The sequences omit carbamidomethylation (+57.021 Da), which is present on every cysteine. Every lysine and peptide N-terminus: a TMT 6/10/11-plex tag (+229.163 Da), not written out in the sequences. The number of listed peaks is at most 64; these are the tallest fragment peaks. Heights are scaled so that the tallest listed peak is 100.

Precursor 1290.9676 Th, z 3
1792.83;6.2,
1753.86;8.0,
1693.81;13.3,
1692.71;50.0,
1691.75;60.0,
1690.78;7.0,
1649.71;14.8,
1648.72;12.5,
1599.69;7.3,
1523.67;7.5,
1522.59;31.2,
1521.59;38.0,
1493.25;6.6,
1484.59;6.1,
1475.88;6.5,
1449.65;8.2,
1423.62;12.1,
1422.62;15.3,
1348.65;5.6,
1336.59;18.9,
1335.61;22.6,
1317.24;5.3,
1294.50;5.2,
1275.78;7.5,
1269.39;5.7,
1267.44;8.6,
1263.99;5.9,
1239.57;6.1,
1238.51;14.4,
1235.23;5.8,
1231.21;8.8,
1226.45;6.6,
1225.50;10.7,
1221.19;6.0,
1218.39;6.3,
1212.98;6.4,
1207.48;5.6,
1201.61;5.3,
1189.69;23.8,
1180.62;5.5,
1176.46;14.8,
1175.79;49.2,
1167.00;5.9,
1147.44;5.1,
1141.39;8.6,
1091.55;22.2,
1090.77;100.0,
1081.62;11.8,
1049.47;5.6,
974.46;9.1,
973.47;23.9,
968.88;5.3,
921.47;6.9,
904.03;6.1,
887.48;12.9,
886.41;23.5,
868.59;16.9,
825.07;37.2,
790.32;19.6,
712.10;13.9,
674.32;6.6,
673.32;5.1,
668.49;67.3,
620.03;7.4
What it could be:
#1 QVVS[Phospho]VVQDEEVGLPFEASPESPPPASPDGVTEIR 98%
Monoisotopic mass: 3869.8815 Da
Precursor error: -0.1 ppm
Backbone bonds with an ion: 13 of 33
Source protein: Protein Niban 2 (NIBAN2, Q96TA1)
Protein positions: 621-654
Species: Homo sapiens
Neutral mass: 3869.881 Da
Peak labels:
1090.77 → y21++
668.49 → y13++
1691.75 → b13
1692.71 → b13 13C
1175.79 → y23++
1521.59 → b11
825.07 → y16++
1522.59 → b11 13C
973.47 → y9
886.41 → y8
1335.61 → y13
1336.59 → y13 13C
868.59 → y17++
1422.62 → y14 or b10
1176.46 → b20-H3PO4++
1649.71 → y31-NH3++ or y31-H2O++
1238.51 → y12
887.48 → y8 13C
1648.72 → y16
1081.62 → y21-H2O++
1225.50 → y24++ or b20++
974.46 → y9 13C
1141.39 → y11
1449.65 → b25++
1690.78 → b14-H3PO4
921.47 → b6
674.32 → y6
1475.88 → y28++
1239.57 → y12 13C
904.03 → y18++
1049.47 → b7

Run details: Sample origin: Homo sapiens. Experimental condition: material: liver biopsy; clinical group: chronic hepatitis C virus infection; treatment: before and after direct-acting antiviral therapy mixed in TMT plex. Measured on Orbitrap Fusion. Fragment m/z values are accurate only to about 0.5.